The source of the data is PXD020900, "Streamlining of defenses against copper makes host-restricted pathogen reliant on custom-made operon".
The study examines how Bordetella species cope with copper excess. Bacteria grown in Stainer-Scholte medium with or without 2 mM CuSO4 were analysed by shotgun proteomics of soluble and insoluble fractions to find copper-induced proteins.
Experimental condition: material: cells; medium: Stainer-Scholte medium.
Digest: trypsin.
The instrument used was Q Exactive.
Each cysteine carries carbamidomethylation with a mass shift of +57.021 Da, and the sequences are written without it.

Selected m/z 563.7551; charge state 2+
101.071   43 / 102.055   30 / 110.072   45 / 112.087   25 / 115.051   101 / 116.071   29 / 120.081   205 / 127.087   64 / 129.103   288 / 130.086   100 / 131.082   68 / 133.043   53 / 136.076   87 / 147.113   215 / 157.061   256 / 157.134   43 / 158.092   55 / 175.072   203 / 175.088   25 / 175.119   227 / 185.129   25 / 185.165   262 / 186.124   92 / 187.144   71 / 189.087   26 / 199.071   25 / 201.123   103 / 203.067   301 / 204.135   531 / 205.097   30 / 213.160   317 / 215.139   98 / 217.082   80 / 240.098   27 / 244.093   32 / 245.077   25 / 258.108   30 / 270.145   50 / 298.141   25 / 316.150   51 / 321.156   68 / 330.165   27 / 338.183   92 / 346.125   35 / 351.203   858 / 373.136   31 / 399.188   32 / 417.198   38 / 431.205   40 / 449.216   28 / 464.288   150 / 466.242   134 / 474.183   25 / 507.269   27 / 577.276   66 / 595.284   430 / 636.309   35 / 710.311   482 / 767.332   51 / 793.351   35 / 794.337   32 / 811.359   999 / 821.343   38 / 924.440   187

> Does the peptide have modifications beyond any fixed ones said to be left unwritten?
Modifications to report: none.

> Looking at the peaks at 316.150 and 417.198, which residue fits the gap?
The residue mass of threonine (T) is 101.048, which matches the gap of 101.048.

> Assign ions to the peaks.
Imm-Q at 101.071, Imm-E at 102.055, Imm-R-NH3 at 112.087, Imm-Y at 136.076, y1-NH3 at 158.092, a2 at 175.072, y1 at 175.119, IT-CO internal at 187.144, TD-CO internal at 189.087, TD-H2O internal at 199.071, b2 at 203.067, IT internal at 215.139, TD internal at 217.082, EQ-H2O internal at 240.098, DE internal at 245.077, EQ internal at 258.108, b3 at 316.150, y2-NH3 at 321.156, DIT internal at 330.165, y2 at 338.183, TDE internal at 346.125, DEQ internal at 373.136, b4-H2O at 399.188, b4 at 417.198, y3-NH3 at 449.216, y3 at 466.242, TDEQ internal at 474.183, y4-H2O at 577.276, y4 at 595.284, y5 at 710.311, y6-H2O at 793.351, y6-NH3 at 794.337, y6 at 811.359, y7 at 924.440

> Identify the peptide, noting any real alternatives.
SDITDEQYR (prob. 99%)